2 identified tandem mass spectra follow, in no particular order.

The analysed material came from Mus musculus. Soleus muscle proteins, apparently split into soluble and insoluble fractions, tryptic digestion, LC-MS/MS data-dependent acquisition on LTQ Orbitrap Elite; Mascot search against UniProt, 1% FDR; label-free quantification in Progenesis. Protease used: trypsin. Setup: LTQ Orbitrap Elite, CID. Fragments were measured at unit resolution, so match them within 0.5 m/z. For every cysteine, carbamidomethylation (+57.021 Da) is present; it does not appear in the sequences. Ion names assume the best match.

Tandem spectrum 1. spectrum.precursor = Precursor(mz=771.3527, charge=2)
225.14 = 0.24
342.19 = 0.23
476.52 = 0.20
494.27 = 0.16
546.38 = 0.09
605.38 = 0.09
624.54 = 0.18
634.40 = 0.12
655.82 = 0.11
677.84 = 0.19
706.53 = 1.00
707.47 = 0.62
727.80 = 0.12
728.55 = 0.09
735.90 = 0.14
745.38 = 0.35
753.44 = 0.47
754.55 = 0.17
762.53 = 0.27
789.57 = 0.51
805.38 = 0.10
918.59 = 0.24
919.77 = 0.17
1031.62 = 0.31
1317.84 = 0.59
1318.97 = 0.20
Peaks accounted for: 476.52 -> y4, 789.57 -> y7, 918.59 -> y8, 1031.62 -> y9, 1317.84 -> y12, 727.80 -> y13(2+), 225.14 -> b2, 624.54 -> b6, 753.44 -> b7, 494.27 -> b5-NH3, 762.53 -> p-H2O(2+), 754.55 -> b7 13C, 919.77 -> y8 13C, 1318.97 -> y12 13C
Candidates, best first: {"SHGDNLEGQQEATR": "probable, 90%"}
Calculated mass: 1540.6866 Da
Share of listed intensity explained: 55%
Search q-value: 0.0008
Protein: Transforming, acidic coiled-coil containing protein 2 (Tacc2, E9Q8T1)
Location: 522-535
Neutral mass: 1540.691 Da
Order taken from the database: G3-N5, G8-Q10, E11-R14

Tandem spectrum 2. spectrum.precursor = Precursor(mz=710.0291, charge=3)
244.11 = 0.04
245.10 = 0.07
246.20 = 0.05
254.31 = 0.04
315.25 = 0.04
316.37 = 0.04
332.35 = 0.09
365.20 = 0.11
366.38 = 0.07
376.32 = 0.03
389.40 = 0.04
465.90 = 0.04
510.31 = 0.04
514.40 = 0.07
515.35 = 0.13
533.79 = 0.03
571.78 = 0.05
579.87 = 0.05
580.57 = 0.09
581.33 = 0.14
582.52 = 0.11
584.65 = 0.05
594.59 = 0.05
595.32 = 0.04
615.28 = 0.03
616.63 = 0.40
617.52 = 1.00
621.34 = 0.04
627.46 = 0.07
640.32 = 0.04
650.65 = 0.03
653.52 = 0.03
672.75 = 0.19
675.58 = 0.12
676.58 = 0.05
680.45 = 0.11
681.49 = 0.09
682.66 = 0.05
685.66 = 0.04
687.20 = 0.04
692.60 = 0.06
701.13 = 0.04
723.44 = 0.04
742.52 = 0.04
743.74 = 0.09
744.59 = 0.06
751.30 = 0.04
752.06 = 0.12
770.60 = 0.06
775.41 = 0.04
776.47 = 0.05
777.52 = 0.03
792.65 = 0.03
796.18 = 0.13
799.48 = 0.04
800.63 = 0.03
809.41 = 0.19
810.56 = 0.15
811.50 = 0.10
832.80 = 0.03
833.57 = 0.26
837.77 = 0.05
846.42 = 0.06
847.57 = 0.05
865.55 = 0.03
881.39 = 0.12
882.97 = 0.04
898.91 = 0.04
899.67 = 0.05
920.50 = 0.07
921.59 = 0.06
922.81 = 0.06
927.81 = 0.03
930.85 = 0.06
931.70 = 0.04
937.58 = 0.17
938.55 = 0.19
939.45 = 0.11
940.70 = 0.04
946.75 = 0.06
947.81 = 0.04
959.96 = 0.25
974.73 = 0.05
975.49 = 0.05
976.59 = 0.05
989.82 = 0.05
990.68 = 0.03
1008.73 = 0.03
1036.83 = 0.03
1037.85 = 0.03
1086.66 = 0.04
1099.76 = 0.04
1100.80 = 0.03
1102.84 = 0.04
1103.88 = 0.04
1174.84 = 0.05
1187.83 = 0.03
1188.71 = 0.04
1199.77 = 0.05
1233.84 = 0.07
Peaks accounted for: 332.35 -> y3, 515.35 -> y8(2+), 959.96 -> y16(2+), 672.75 -> y17(3+), 365.20 -> b4, 627.46 -> b6, 809.41 -> a8
Candidates, best first: {"LPGPVYPIFDVCWHDKGK": "probable, 90%"}
Calculated mass: 2127.0612 Da
Share of listed intensity explained: 13%
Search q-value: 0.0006
Protein: Tripartite motif-containing protein 72 (Trim72, Q1XH17)
Location: 445-462
Neutral mass: 2127.065 Da
Order taken from the database: G3-P4, V5-Y6, P7-D10, V11-D15, K16-K18